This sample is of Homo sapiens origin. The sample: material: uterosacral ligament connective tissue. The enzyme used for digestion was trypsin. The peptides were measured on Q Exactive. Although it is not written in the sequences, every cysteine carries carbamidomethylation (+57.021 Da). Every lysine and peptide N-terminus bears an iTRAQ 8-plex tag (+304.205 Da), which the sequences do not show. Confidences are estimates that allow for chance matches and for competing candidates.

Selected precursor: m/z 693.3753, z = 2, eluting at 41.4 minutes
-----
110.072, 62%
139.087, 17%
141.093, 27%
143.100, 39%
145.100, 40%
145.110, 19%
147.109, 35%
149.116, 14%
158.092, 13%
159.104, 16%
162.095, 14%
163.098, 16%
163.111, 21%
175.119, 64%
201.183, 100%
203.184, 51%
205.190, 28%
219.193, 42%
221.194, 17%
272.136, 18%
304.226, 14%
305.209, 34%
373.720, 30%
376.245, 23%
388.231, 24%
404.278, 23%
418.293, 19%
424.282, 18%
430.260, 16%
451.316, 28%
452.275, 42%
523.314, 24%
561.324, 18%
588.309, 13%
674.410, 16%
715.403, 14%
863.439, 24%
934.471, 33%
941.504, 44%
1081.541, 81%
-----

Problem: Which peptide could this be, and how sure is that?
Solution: FAFQAEVNR (confidence 99%)

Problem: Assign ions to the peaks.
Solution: y1-NH3 = 158.092 | y1 = 175.119 | y2-NH3 = 272.136 | y3 = 388.231 | a1 = 424.282 | b1 = 452.275 | b2 = 523.314 | y5 = 588.309 | y7 = 863.439 | y8 = 934.471

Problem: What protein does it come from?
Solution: Endoplasmin (HSP90B1, P14625), residues 76 to 84.